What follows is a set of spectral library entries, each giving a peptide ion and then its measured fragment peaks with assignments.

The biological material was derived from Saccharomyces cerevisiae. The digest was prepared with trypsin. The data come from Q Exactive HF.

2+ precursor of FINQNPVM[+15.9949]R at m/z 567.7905
83.061  3
84.045  12 = imm Q-NH3
84.081  26
86.097  100 = imm L/I
87.055  9 = imm N
88.039  4
101.071  11 = imm Q
102.055  7
110.071  25
112.087  4 = imm R-NH3
116.071  4
120.081  59 = imm F
129.066  4
129.102  28
130.086  10
132.076  6
136.076  50
142.123  4
147.113  13
158.092  4 = y1-NH3
169.133  3
171.113  4
173.128  4
175.119  24 = y1
183.149  6
185.092  4
185.164  5
187.144  5
189.087  3
197.128  5
201.123  3
207.112  8
215.138  4
223.107  4
226.082  5
226.118  4
226.154  3
229.118  4
231.124  4
233.164  50 = a2
237.123  18
243.108  8
244.165  8
249.159  14
261.159  11 = b2
265.117  11
271.175  4
288.202  4
322.153  3 = y2
361.197  7
454.277  18 = y4-CH4SO
492.293  32
518.275  13 = y4
550.299  10
631.308  4
632.318  8 = y5
642.397  3
674.303  4
696.380  7 = y6-CH4SO
706.399  4
770.468  3
793.390  5
810.420  27 = y7-CH4SO
874.418  8 = y7
Match confidence: very strong, 98%

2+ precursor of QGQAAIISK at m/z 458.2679
70.065  29
72.081  19
74.060  6
82.053  5
83.061  6
84.045  30 = imm Q-NH3
84.081  37 = imm K-NH3
86.097  100 = imm L/I
87.055  4
88.039  3
101.071  29 = a1
102.055  9
110.071  14
112.087  6
113.071  3
115.087  4
120.081  7
128.070  4
128.107  7
129.066  7
129.102  46 = y1-H2O
130.086  20 = y1-NH3
136.076  21
141.066  8
147.113  29 = y1
155.081  3
158.092  8 = a2
168.076  8 = b2-H2O
169.061  11 = b2-NH3
171.112  5
173.128  7 = int IS-CO
175.119  29
185.128  4 = int AI
186.087  13 = b2
196.144  4
197.128  9
199.180  3 = int II-CO
201.123  12 = int IS
215.139  8
216.133  9 = y2-H2O
227.175  4 = int II
234.144  45 = y2
256.165  8 = int AAI
271.177  5
280.093  4
297.119  32 = b3-NH3
323.134  6
347.228  16 = y3
351.129  6
368.155  11 = b4-NH3
373.220  3
422.165  3
438.209  15 = b5-H2O
439.199  6
449.263  8 = precursor-H2O(2+)
449.797  7
452.223  5
460.313  8 = y4
508.765  4
531.350  9 = y5
551.294  16 = b6-H2O
600.347  3
602.386  8 = y6
664.379  4 = b7-H2O
Match confidence: very strong, 99%

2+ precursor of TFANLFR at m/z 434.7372
70.065  14
72.081  13
74.060  16 = a1
84.045  6
84.081  12
86.097  62 = imm L/I
87.055  3 = imm N
98.984  16
100.112  2
101.071  16
110.071  2
112.087  3 = imm R-NH3
115.086  2
120.081  50 = imm F
123.080  2
129.102  8
130.086  3
136.075  5
141.138  19
147.113  4
158.093  6 = y1-NH3
160.112  2
169.133  4
173.128  2
175.118  21 = y1
176.107  8
177.101  12
186.087  10 = int AN
190.097  2
191.118  4 = int FA-CO
195.113  3
197.128  16
200.139  3 = int NL-CO
203.117  3
210.949  2
219.112  3 = int FA
221.128  100 = a2
226.118  2
228.134  2 = int NL
233.165  3 = int LF-CO
244.165  2
249.123  12 = b2
252.170  2
255.145  8
261.159  3 = int LF
271.177  2
272.171  4
280.165  5
298.175  5
299.170  7 = int ANL
305.160  8 = y2-NH3
322.187  6 = y2
401.219  2
418.243  3 = y3-NH3
469.214  2
472.287  11
532.281  3 = y4-NH3
549.313  13 = y4
571.356  6
603.323  3 = y5-NH3
620.351  49 = y5
672.403  7
755.437  3
767.412  3 = y6
Match confidence: very strong, 99%

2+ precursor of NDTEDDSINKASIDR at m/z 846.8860
129.102  45
130.087  8
136.076  31
147.112  36
158.093  6 = y1-NH3
171.112  6
173.128  8 = int SI-CO
175.118  100 = y1
184.072  8
185.091  5
199.071  6
201.123  7 = int SI
202.082  17 = a2
219.115  5
226.118  22
226.155  10
230.077  45 = b2
231.098  6 = int TE
234.145  8
244.165  35
249.160  18
254.149  18 = int ASI-H2O
260.197  6
272.159  10 = int ASI
277.154  7
290.145  5 = y2
313.113  29 = b3-H2O
314.099  7 = b3-NH3
315.167  6 = int SIN
331.123  11 = b3
346.124  6 = int DTE
403.229  6 = y3
442.154  6 = b4-H2O
443.145  9 = b4-NH3
461.152  6 = int DTED
490.260  45 = y4
531.350  45
558.171  6 = b5-NH3
559.799  8 = y10(2+)
561.299  60 = y5
574.166  6
611.309  6
616.366  34
618.383  36
623.313  7
654.209  5
689.390  22 = y6
701.380  6
721.425  9
732.348  11 = y13(2+)
738.392  6
739.417  10
752.319  8
803.434  56 = y7
828.445  6
838.376  9 = precursor-NH3(2+)
916.518  20 = y8
917.477  7
1003.552  42 = y9
1118.573  21 = y10
1233.598  35 = y11
1362.651  18 = y12
1363.634  9
1463.676  8 = y13
Match confidence: very strong, 99%

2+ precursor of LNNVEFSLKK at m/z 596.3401
84.045  2 = imm E-H2O
84.081  18 = imm K-NH3
86.097  100 = imm L/I
87.056  11 = imm N
88.039  2
102.055  5 = imm E
104.053  2
110.071  3
120.081  6 = imm F
129.102  41 = y1-H2O
130.086  9 = y1-NH3
131.118  2
136.076  4
141.102  3
147.113  13 = y1
169.097  2
173.128  2 = int SL-CO
175.119  3
183.113  18 = int SL-H2O
184.072  3
186.123  10 = int NV-CO
195.075  2
200.139  7 = a2
201.123  2 = int SL
211.107  14 = b2-NH3
212.066  4
213.087  4
214.118  7 = int NV
228.134  36 = b2
229.093  11 = int NN
229.117  3 = int VE
242.186  7 = int LK
257.197  4 = y2-H2O
275.207  14 = y2
277.118  2 = int EF
311.135  3
324.118  2
325.150  7 = b3-NH3
328.161  4 = int NNV
330.181  2
342.129  2
342.176  15 = b3
343.158  5
346.139  6 = int EFS-H2O
360.140  2
364.149  5 = int EFS
379.197  9
388.292  4 = y3
396.225  3
459.224  3
475.324  9 = y4
519.253  2
618.319  2
622.393  12 = y5
719.367  5
733.425  6 = y6-H2O
751.435  21 = y6
832.456  3
850.503  9 = y7
947.524  3 = y8-NH3
964.547  12 = y8
1061.565  2 = y9-NH3
1078.589  5 = y9
1089.556  4
Match confidence: very strong, 99%